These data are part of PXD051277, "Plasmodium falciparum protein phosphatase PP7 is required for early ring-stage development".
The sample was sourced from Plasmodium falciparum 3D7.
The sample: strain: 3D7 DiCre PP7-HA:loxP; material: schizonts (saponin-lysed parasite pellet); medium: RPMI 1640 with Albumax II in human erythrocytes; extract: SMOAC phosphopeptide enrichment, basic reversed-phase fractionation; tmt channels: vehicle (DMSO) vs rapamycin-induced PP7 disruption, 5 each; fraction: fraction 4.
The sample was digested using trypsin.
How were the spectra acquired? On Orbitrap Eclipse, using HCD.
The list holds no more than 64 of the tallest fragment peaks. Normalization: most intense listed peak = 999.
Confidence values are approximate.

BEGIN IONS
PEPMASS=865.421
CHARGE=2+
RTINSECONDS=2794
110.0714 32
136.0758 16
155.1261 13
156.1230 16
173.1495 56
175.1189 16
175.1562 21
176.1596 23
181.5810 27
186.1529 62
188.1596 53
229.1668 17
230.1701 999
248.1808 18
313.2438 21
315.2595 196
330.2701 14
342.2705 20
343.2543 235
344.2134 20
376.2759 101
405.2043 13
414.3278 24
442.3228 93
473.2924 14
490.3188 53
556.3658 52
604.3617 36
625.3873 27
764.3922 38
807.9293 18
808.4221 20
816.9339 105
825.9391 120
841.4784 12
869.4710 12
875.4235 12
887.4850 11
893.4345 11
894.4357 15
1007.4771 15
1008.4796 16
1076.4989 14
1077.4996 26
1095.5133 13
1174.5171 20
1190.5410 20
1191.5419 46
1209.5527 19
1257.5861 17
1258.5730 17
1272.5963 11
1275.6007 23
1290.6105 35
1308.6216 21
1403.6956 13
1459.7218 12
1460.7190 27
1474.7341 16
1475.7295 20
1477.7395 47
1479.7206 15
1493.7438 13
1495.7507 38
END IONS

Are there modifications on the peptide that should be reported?
Yes, list a TMT 6/10/11-plex tag on the N-terminus, phosphorylation on S4, carbamidomethylation on C7 and a TMT 6/10/11-plex tag on K10.

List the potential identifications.
(+229.16)-IVNS(+79.97)NEC(+57.02)NNK(+229.16)
Conf.: 99%

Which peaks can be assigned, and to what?
376.2759  y1
490.3188  y2
604.3617  y3
764.3922  y4
893.4345  y5
1007.4771  y6
343.2543  b1
442.3228  b2
556.3658  b3
473.2924  y2-NH3
875.4235  y5-H2O
1076.4989  y7-H3PO4
1190.5410  y8-H3PO4
625.3873  b4-H3PO4
315.2595  a1
414.3278  a2
230.1701  cleaved tag
1008.4796  y6 13C

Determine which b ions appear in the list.
b1, b2 and b3.